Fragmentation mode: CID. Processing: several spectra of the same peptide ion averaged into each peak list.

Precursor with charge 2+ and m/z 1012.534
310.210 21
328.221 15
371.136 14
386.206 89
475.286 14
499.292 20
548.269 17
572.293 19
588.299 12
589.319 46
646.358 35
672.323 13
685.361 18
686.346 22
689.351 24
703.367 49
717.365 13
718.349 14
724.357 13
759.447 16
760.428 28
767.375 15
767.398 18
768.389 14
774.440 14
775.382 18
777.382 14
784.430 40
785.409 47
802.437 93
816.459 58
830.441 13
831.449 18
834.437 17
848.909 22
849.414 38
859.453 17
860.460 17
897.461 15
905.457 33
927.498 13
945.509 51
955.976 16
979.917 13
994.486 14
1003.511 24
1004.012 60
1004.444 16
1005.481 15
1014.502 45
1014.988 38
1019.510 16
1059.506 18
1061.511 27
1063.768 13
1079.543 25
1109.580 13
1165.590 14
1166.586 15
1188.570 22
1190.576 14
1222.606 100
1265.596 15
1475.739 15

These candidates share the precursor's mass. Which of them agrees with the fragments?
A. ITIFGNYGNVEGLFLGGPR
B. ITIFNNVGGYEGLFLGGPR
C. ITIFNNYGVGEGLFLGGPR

B

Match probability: 99%
Peak assignments: 386.206 y4; 499.292 y5; 646.358 y6; 759.447 y7; 816.459 y8; 945.509 y9; 1165.590 y11; 1222.606 y12; 718.349 y14++; 775.382 y15++; 848.909 y16++; 905.457 y17++; 955.976 y18++; 328.221 b3; 475.286 b4; 589.319 b5; 703.367 b6; 802.437 b7; 859.453 b8; 1079.543 b10; 1265.596 b12; 927.498 y9-H2O; 310.210 b3-H2O; 572.293 b5-NH3; 685.361 b6-H2O; 686.346 b6-NH3; 784.430 b7-H2O; 785.409 b7-NH3; 1061.511 b10-H2O; 1190.576 b11-H2O; 774.440 a7; 1003.511 precursor-H2O++; 1004.012 precursor-NH3++; 849.414 y16++ isotope; 860.460 b8 isotope; 1166.586 y11 isotope